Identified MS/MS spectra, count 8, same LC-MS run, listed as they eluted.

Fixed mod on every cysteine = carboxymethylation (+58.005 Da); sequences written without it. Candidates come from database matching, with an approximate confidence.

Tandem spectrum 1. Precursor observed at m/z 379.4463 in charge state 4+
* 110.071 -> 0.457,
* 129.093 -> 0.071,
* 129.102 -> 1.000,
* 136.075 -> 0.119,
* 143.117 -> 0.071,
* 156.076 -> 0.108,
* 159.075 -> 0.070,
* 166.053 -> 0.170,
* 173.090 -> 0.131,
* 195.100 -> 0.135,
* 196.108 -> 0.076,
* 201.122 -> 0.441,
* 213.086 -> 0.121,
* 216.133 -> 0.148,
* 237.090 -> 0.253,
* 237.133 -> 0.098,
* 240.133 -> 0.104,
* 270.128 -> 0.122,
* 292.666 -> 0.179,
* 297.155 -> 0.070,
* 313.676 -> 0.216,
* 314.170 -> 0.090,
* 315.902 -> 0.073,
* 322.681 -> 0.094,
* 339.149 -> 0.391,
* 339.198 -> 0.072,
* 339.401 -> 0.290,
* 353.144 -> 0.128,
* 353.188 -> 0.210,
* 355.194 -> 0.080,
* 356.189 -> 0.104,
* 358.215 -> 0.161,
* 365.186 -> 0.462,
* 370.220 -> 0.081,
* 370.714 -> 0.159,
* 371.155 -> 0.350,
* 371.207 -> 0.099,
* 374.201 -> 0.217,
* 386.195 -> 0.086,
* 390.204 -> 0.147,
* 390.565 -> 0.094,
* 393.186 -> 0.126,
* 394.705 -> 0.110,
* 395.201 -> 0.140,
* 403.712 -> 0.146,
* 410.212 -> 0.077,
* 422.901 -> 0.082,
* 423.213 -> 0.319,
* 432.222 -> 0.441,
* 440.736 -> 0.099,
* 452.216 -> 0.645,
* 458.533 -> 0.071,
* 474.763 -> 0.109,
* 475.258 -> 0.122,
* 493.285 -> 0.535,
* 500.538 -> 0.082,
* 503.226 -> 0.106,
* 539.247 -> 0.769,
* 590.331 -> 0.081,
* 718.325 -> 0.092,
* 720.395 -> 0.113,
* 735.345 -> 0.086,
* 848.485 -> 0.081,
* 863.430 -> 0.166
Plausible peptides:
#1 KQVHPDTGISSKAM[+15.9949] | 99%
Theoretical neutral mass: 1513.7559 Da; Precursor error: +0.1 ppm; Intensity explained: 57%; Bonds covered: 10 of 13
Ions assigned:
mz,ion
110.071,imm. H
159.075,internal TG
166.053,y1
173.090,y2-CH4SO
201.122,internal IS
213.086,internal PD
216.133,internal SK
237.090,y2
237.133,internal VH
240.133,b2-NH3
270.128,y5++
339.198,b3-NH3
353.188,b6++
355.194,b10+++
365.186,y3
371.155,internal PDTG
374.201,internal SSKA
394.705,b7-H2O++
395.201,b7-NH3++
403.712,b7++
423.213,b8-H2O++
432.222,b8++
452.216,y4
493.285,b4
503.226,y10-NH3++
539.247,y5
590.331,b5
863.430,b8

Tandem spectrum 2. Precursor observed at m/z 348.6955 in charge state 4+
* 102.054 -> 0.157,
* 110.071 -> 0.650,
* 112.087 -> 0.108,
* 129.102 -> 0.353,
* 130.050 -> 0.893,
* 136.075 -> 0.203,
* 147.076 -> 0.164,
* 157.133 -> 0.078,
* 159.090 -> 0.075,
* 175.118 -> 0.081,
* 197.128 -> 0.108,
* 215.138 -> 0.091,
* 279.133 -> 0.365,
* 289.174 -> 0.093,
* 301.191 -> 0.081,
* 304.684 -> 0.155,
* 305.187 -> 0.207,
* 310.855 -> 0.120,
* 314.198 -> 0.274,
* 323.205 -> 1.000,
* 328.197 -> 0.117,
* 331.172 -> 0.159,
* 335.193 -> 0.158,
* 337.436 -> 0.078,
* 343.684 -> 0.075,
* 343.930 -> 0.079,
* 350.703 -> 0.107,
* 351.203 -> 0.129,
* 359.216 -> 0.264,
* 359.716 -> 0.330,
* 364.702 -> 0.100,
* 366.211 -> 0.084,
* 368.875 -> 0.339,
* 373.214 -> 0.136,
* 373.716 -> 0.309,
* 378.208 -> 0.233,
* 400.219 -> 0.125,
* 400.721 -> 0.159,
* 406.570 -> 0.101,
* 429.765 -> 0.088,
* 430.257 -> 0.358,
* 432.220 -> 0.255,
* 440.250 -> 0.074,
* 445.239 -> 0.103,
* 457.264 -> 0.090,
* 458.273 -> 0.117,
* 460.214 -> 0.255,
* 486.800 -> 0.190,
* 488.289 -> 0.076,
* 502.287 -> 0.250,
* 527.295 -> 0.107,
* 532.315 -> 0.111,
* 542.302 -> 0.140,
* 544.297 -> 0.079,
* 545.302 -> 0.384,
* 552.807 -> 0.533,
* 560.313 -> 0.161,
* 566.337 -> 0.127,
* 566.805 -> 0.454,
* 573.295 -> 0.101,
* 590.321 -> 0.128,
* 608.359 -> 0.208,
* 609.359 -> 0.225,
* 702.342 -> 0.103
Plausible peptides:
#1 SKRSTISSREIQ | 90%
Theoretical neutral mass: 1390.7528 Da; Precursor error: +0.0 ppm; Intensity explained: 31%; Bonds covered: 5 of 11; Source protein: Histone H2B type 1-A (H2BC1, Q96A08); Residues: 86-97; Protein's organism: Homo sapiens
Ions assigned:
mz,ion
102.054,imm. E
112.087,imm. R-NH3
130.050,y1-NH3
147.076,y1
328.197,b6-H2O++
331.172,internal SSR
335.193,b9+++
378.208,b10+++
458.273,internal RSTI
460.214,internal SSRE
502.287,b9++
527.295,y4-H2O
532.315,a5
542.302,b5-H2O
545.302,y4
560.313,b5
566.805,b10++
702.342,y6-NH3

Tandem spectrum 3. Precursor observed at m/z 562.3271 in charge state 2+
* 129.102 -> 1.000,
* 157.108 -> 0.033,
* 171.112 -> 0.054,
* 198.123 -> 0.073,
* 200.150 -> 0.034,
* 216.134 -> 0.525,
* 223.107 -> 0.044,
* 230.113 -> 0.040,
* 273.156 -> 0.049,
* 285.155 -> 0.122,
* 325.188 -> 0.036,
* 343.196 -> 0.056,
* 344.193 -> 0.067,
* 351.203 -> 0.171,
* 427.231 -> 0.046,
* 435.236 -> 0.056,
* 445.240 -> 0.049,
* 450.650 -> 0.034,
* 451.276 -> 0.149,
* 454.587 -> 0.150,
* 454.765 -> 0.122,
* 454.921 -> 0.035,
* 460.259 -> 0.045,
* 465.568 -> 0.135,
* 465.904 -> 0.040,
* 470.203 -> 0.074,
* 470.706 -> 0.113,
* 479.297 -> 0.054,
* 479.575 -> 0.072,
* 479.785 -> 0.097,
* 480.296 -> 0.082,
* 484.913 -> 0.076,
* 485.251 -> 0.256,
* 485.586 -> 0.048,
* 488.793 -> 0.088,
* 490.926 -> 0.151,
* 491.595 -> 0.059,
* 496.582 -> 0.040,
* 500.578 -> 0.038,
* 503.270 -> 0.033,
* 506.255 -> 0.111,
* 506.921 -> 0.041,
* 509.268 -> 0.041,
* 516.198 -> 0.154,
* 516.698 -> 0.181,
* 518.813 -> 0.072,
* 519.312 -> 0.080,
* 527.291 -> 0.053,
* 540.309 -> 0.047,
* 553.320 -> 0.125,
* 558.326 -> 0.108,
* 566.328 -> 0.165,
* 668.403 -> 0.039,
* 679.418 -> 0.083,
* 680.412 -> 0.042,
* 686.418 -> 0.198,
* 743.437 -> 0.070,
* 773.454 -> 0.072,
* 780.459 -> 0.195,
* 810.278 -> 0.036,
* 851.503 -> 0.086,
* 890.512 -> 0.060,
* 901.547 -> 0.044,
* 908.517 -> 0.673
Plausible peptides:
#1 SKGATISKKGF | 99%
Theoretical neutral mass: 1122.6397 Da; Precursor error: -0.1 ppm; Intensity explained: 46%; Bonds covered: 10 of 10; Source protein: Histone H2B type 1-A (H2BC1, Q96A08); Residues: 6-16; Protein's organism: Homo sapiens
Ions assigned:
mz,ion
198.123,b2-H2O
216.134,b2
223.107,y2
230.113,internal GAT
273.156,b3
343.196,internal GATI
344.193,b4
351.203,y3
427.231,b5-H2O
445.240,b5
451.276,b9++
454.765,y9++
479.297,y4
479.785,b10++
518.813,y10++
519.312,y10++ iso1
540.309,b6-H2O
553.320,precursor-H2O++
558.326,b6
566.328,y5
679.418,y6
773.454,b8
780.459,y7
851.503,y8
890.512,y9-H2O
901.547,b9
908.517,y9

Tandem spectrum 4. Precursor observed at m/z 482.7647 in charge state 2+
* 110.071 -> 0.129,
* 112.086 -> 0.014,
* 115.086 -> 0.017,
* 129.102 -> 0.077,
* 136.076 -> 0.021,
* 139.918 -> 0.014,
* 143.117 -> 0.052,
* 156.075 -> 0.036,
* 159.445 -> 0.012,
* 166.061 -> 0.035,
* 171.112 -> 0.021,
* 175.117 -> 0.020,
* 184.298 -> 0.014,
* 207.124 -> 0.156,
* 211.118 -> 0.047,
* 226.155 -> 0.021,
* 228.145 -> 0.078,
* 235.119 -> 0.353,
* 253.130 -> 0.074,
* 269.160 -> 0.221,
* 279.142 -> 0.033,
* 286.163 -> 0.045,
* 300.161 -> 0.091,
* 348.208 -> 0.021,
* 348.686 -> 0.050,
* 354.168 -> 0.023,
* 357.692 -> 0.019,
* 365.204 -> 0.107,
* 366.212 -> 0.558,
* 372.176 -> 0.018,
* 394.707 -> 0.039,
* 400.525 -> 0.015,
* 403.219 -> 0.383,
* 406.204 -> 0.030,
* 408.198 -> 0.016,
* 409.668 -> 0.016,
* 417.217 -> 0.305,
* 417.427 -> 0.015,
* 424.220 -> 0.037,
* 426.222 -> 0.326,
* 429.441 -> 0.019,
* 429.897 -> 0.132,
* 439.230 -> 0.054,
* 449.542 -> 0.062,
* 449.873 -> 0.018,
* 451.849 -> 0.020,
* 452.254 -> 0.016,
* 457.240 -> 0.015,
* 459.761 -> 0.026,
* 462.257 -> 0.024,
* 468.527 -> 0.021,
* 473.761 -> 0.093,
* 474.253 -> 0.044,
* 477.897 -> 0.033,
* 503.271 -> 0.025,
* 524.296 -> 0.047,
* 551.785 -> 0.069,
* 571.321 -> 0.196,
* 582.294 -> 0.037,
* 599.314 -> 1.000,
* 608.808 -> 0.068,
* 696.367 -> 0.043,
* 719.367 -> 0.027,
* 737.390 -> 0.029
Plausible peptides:
#1 ARHPHPHL | 99%
Theoretical neutral mass: 963.5151 Da; Precursor error: -0.3 ppm; Intensity explained: 63%; Bonds covered: 6 of 7; Source protein: Kappa-casein (CSN3, P02668); Residues: 117-124; Protein's organism: Bos taurus
Ions assigned:
mz,ion
110.071,imm. H
112.086,imm. R-NH3
207.124,internal HP-CO
211.118,b2-NH3
228.145,b2
235.119,internal HP
269.160,y2
300.161,b5++
348.686,b6++
365.204,b3
366.212,y3
372.176,internal HPH
417.217,b7++
462.257,b4
473.761,precursor-H2O++
474.253,precursor-NH3++
503.271,y4
571.321,a5
582.294,b5-NH3
599.314,b5
696.367,b6

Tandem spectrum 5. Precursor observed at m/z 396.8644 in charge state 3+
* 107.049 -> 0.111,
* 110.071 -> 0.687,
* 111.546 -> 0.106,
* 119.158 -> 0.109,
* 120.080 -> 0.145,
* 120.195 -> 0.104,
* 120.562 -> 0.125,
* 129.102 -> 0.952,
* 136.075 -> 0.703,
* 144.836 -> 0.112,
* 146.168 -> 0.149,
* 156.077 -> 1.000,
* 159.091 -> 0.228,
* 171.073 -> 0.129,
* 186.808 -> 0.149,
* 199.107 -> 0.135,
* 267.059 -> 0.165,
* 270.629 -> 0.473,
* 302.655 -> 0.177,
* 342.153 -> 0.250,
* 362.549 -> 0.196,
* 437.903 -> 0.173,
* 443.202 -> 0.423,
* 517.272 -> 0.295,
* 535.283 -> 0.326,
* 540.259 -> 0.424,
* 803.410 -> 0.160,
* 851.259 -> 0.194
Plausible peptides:
#1 DKKYNPTWH | 99%
Theoretical neutral mass: 1187.5724 Da; Precursor error: -0.8 ppm; Intensity explained: 60%; Bonds covered: 5 of 8
Ions assigned:
mz,ion
110.071,imm. H
136.075,imm. Y
156.077,y1
159.091,imm. W
199.107,internal PT
270.629,y4++
342.153,y2
443.202,y3
517.272,b4-H2O
535.283,b4
540.259,y4

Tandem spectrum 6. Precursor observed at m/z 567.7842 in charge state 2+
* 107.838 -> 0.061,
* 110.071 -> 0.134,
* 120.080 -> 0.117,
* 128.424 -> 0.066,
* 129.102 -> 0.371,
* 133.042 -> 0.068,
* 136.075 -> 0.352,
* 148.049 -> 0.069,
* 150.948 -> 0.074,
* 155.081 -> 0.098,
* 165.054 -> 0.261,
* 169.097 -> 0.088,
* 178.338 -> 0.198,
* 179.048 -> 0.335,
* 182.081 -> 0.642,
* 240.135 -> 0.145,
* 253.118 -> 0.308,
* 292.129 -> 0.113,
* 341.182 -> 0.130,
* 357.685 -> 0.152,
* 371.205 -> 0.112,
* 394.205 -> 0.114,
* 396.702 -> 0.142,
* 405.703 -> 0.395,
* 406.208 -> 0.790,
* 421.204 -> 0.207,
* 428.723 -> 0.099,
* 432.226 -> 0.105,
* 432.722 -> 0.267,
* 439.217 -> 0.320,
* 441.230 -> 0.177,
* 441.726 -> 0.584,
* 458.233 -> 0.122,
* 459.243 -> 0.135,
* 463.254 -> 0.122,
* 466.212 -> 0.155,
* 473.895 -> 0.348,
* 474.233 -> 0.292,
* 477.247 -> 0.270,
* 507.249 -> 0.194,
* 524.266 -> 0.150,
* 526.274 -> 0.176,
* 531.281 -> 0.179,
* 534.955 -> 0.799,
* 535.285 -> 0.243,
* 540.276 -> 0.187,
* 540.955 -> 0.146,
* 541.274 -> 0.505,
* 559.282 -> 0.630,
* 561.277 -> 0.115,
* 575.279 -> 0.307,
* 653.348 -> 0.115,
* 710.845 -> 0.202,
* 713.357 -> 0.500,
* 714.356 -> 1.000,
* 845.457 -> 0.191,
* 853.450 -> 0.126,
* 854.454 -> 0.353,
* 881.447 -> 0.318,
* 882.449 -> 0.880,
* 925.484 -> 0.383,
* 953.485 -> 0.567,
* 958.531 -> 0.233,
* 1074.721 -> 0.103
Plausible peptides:
#1 RVDSTPGPAAY at M+1 | 99%
Theoretical neutral mass: 1132.5513 Da; Intensity explained: 50%; Bonds covered: 7 of 10; Source protein: Ciliary microtubule associated protein 1A (CIMAP1A, Q96PU9); Residues: 132-142; Protein's organism: Homo sapiens
Ions assigned:
mz,ion
136.075,imm. Y
182.081,y1
240.135,internal PAA
253.118,y2
371.205,b3
394.205,internal PGPAA
396.702,b8-H2O++
405.703,b8++
406.208,b8++ iso1
421.204,y4
432.226,b9-H2O++
432.722,b9-NH3++
441.230,b9++
458.233,b4
541.274,b5-H2O
559.282,b5
575.279,y6
713.357,b7
714.356,b7 iso1
853.450,a9
854.454,a9 iso1
881.447,b9
882.449,b9 iso1

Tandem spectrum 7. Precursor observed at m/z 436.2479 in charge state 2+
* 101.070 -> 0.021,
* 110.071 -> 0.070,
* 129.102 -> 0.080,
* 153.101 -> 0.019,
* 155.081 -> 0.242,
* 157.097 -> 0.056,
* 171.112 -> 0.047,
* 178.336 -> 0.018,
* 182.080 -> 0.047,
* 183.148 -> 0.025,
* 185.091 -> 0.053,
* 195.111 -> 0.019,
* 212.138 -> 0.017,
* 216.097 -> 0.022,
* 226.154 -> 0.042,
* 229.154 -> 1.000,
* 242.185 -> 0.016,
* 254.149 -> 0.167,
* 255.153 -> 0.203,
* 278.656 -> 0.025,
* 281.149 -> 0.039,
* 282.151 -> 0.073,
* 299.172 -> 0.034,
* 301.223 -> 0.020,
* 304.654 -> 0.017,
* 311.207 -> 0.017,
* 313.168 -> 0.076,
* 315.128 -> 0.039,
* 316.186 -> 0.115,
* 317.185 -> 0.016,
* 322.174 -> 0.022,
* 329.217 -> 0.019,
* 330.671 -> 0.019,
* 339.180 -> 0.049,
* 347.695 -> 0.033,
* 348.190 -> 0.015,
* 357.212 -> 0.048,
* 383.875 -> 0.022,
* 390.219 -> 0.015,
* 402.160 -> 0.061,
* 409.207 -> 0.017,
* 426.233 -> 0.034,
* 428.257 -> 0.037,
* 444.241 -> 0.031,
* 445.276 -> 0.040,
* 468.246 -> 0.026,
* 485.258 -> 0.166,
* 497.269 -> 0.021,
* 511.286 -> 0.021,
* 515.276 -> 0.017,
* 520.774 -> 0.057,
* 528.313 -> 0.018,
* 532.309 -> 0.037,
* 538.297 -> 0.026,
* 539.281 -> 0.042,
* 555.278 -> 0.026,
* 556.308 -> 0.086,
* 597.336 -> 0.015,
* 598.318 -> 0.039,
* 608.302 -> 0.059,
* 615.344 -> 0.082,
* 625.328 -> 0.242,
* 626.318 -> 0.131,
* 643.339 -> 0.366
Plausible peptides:
#1 KLDAQSPL | 99%
Theoretical neutral mass: 870.4811 Da; Precursor error: +0.2 ppm; Intensity explained: 58%; Bonds covered: 5 of 7; Source protein: Sperm acrosome developmental regulator (SPACDR, Q8IZ16); Residues: 199-206; Protein's organism: Homo sapiens
Ions assigned:
mz,ion
101.070,imm. Q
157.097,internal SP-CO
185.091,internal SP
216.097,internal QS
229.154,y2
242.185,b2
278.656,b5++
313.168,b6-H2O++
315.128,internal DAQ
316.186,y3
322.174,b6++
329.217,a3
357.212,b3
402.160,internal DAQS
426.233,y4-H2O
444.241,y4
497.269,y5-H2O
515.276,y5
528.313,a5
538.297,b5-H2O
539.281,b5-NH3
556.308,b5
615.344,a6
625.328,b6-H2O
626.318,b6-NH3
643.339,b6

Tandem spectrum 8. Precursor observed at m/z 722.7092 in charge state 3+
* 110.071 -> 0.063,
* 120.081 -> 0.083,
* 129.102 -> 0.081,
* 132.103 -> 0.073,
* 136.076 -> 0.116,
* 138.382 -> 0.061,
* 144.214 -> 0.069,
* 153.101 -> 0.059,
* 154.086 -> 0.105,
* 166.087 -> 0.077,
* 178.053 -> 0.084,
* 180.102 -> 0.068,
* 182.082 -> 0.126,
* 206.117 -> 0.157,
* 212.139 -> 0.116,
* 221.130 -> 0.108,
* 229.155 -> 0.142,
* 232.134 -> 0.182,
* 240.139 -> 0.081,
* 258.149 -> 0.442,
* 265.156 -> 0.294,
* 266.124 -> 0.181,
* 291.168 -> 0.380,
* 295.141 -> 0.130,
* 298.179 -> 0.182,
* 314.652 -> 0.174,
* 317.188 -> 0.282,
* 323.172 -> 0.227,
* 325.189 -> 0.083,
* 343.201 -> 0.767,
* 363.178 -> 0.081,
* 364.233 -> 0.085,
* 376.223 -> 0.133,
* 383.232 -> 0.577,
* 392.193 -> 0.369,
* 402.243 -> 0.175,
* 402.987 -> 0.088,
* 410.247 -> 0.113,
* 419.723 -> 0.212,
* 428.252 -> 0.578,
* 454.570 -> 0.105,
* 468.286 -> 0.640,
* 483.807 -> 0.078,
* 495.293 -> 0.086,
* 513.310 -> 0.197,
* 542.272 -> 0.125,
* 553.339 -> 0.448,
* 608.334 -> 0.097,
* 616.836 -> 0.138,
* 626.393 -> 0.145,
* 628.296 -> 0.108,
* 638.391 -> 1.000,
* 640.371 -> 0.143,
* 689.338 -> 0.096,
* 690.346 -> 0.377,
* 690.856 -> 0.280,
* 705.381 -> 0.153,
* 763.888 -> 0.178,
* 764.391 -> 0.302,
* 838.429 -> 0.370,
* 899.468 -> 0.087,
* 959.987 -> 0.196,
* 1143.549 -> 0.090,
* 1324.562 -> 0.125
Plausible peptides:
#1 HQPHQPLPPTVM[+15.9949]FPPQSVL | 90%
Theoretical neutral mass: 2165.1092 Da; Precursor error: -1.6 ppm; Intensity explained: 27%; Bonds covered: 8 of 18; Source protein: Beta-casein (CSN2, P02666); Residues: 160-178; Protein's organism: Bos taurus
Ions assigned:
mz,ion
110.071,imm. H
120.081,imm. F
132.103,y1
266.124,b2
298.179,internal PTV
314.652,b5++
323.172,internal PPQ
363.178,b3
419.723,b7++
428.252,y4-H2O
616.836,b11++
628.296,b5
640.371,y6
689.338,internal PPTVM[+15.9949]F
690.346,b12++
763.888,b13++
764.391,b13++ iso1
838.429,b7

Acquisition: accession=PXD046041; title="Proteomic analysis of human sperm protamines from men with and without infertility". The analysed material came from Homo sapiens. Hypotonic sperm lysis, reduction/alkylation, HCl acid extraction and TCA precipitation of protamines; SDS-PAGE protamine 1/2 bands digested with trypsin, chymotrypsin or elastase; nanoLC C18 30 min gradient, Orbitrap Fusion Lumos data-dependent MS/MS. Experimental condition: material: sperm; extract: acid-extracted protamines, gel bands of protamine 1 and 2. The peptides result from digestion with chymotrypsin. Which instrument? Orbitrap Fusion Lumos.